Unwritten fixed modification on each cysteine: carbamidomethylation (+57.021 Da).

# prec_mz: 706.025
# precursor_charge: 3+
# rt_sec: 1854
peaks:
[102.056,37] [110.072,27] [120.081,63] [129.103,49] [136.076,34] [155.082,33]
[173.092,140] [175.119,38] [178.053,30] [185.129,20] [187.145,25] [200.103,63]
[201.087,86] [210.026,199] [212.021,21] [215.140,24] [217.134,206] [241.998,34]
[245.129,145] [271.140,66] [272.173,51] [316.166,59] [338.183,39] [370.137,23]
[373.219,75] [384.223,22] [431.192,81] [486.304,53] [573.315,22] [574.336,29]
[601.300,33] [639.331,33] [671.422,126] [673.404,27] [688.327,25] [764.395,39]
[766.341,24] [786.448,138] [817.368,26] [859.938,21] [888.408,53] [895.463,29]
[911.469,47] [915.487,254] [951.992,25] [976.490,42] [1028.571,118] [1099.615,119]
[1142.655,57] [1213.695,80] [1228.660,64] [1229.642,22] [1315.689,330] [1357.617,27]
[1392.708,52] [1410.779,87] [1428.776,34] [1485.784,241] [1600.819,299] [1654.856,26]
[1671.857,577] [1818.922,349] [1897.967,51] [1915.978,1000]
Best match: AEPFADGLSEAIEDGKITPR
Certainty: 0.99
Modifications: none
Chemical formula: C92H146N24O33
Theoretical neutral mass: 2115.0484 Da
Intensity explained: 79%
Bond coverage: 17 of 19
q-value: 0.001
Protein match: Eukaryotic translation elongation factor 2, putative (ACA1_220140, L8GT20)
Species: Acanthamoeba castellanii
Stretches of unproven order: A1-E2, G15-K16
What each peak is: y18 1915.978, y16 1671.857, y17 1818.922, y12 1315.689, y15 1600.819, y8 915.487, y14 1485.784, PF-CO internal 217.134, PF internal 245.129, a2 173.092, y7 786.448, y6 671.422, y10 1099.615, y9 1028.571, b2 201.087, PFAD internal 431.192, y3 373.219, y11 1228.660, imm(F) 120.081, PFA internal 316.166, b9 888.408, y4 486.304, y18-H2O 1897.967, y2 272.173, y1 175.119, imm(E) 102.056, y13 1428.776, y18^3+ 639.331, PFADGL internal 601.300, IT-CO internal 187.145, IT internal 215.140, AI internal 185.129

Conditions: The material is from Acanthamoeba castellanii str. Neff. Conditions of this sample: strain: Neff; material: purified mature cyst walls. Enzyme used for proteolysis: trypsin.